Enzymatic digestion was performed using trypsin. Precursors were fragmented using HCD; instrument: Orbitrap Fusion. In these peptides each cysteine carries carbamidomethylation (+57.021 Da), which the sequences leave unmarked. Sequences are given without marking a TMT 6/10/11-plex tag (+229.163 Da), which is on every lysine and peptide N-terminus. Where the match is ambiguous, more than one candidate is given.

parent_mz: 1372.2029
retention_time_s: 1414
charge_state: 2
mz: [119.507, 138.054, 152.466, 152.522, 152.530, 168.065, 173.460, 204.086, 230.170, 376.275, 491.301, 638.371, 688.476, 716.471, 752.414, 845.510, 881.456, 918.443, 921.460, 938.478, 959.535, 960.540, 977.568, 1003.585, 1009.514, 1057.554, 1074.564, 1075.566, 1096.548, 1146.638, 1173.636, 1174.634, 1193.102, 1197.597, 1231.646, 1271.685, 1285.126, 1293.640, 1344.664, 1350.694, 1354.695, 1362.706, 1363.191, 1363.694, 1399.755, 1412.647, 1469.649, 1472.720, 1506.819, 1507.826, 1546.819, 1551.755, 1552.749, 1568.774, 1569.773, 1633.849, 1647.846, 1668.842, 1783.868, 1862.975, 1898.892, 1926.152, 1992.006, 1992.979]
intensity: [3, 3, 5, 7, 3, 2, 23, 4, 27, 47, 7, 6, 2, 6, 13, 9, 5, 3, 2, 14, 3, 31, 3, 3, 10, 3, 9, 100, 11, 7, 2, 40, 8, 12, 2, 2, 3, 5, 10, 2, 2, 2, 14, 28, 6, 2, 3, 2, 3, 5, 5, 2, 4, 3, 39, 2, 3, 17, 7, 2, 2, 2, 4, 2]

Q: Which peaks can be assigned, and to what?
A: 376.275 is y1 | 491.301 is y2 | 638.371 is y3 | 752.414 is y4 | 881.456 is y5 | 938.478 is y6 | 1009.514 is y7 | 1096.548 is y8 | 1197.597 is y9 | 1344.664 is y10 | 1472.720 is y11 | 1569.773 is y12 | 1668.842 is y13 | 1783.868 is y14 | 1898.892 is y15 | 1193.102 is y17 2+ | 716.471 is b2 | 845.510 is b3 | 960.540 is b4 | 1075.566 is b5 | 1174.634 is b6 | 1271.685 is b7 | 1399.755 is b8 | 1546.819 is b9 | 1992.006 is b14 | 1551.755 is y12-H2O | 1552.749 is y12-NH3 | 1057.554 is b5-H2O | 688.476 is a2 | 1146.638 is a6 | 1363.191 is precursor-H2O 2+ | 1363.694 is precursor-NH3 2+ | 230.170 is intact tag

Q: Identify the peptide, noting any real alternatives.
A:
- EKEDDVPQFTSAGENFDK	almost certain

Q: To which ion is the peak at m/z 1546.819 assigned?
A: m/z 1546.819 represents b9, namely the first 9 residues (EKEDDVPQF), charge 1+.

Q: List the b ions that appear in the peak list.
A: b2, b3, b4, b5, b6, b7, b8, b9 and b14.

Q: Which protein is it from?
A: Cytosol aminopeptidase (LAP3, P28838), residues 44 to 61.

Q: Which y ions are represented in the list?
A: y1, y2, y3, y4, y5, y6, y7, y8, y9, y10, y11, y12, y13, y14, y15 and y17.